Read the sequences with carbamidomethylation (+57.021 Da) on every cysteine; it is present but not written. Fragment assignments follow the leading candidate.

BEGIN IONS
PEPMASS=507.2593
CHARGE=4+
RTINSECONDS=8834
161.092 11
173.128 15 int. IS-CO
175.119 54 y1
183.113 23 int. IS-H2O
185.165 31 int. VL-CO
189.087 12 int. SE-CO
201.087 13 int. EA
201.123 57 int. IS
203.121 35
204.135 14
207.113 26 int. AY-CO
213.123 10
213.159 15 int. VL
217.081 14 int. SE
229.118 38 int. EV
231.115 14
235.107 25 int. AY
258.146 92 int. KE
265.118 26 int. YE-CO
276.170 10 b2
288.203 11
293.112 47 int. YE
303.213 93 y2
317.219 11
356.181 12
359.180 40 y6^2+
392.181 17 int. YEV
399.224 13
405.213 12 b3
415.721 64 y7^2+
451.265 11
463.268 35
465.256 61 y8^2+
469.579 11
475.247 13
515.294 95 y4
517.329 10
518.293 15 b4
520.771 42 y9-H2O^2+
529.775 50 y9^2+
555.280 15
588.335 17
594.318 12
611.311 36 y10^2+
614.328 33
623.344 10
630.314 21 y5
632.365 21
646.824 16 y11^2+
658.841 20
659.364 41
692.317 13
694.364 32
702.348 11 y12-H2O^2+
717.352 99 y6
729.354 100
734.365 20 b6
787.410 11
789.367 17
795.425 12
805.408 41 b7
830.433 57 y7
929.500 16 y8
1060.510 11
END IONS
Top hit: FKEISEAYEVLSDPDKR - very strong, 99%
Modifications: none
Calculated monoisotopic mass: 2025.0055 Da
Backbone bonds with an ion: 13 of 16
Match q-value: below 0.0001
Precursor neutral mass: 2025.008 Da

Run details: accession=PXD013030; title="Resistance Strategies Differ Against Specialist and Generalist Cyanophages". Digestion protease: trypsin. Run on Q Exactive, fragmented with HCD.